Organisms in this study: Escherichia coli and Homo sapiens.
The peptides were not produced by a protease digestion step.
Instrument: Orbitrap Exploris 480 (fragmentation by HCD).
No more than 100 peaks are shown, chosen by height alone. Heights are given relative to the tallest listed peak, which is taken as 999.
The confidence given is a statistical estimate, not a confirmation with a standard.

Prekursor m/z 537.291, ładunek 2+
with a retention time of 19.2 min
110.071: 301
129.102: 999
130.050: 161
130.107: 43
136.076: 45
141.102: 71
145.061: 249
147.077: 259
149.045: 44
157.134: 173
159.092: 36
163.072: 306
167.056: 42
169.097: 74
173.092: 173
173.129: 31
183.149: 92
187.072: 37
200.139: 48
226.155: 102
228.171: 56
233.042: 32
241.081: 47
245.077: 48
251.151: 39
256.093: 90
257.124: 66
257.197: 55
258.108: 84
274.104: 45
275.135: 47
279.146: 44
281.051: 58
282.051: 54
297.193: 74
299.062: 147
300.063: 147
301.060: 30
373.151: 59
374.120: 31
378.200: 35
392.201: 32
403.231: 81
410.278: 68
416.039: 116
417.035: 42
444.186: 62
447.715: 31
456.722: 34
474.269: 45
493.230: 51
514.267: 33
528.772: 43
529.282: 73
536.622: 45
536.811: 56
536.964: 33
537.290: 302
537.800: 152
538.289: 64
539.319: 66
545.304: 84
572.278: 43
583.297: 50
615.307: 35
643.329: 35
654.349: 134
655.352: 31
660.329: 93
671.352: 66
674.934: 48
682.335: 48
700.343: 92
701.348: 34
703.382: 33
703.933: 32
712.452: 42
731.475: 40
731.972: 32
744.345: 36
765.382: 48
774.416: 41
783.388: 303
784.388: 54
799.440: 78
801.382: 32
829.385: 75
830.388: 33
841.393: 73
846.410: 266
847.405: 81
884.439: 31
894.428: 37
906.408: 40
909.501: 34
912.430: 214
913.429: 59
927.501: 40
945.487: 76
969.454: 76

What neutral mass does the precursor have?
1072.567 Da, found by subtracting 1.00728 from the m/z and multiplying the difference by 2.

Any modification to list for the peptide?
No.

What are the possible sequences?
KVWDAAKQQ [99%]

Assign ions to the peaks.
y1-NH3 (130.050); y1 (147.077); immonium W (159.092); b2 (228.171); y2-H2O (257.124); y2-NH3 (258.108); y2 (275.135); WDA internal (373.151); y3 (403.231); WDAA internal (444.186); y4 (474.269); prec-NH3 2+ (528.772); b4 (529.282); prec 2+ (537.290); y5 (545.304); y6 (660.329); b6 (671.352); b7 (799.440); y7-NH3 (829.385); y7-NH3 isotope (830.388); y7 (846.410); b8-H2O (909.501); b8 (927.501); y8 (945.487)
Another precursor seems to contribute: APKIEDEEGS (2+, m/z 537.75): y2 (163.072); b2 (169.097); b3 (297.193); b4 (410.278); b5 (539.319); b6 (654.349); b7 (783.388); y8 (906.408); b8 (912.430); b9 (969.454)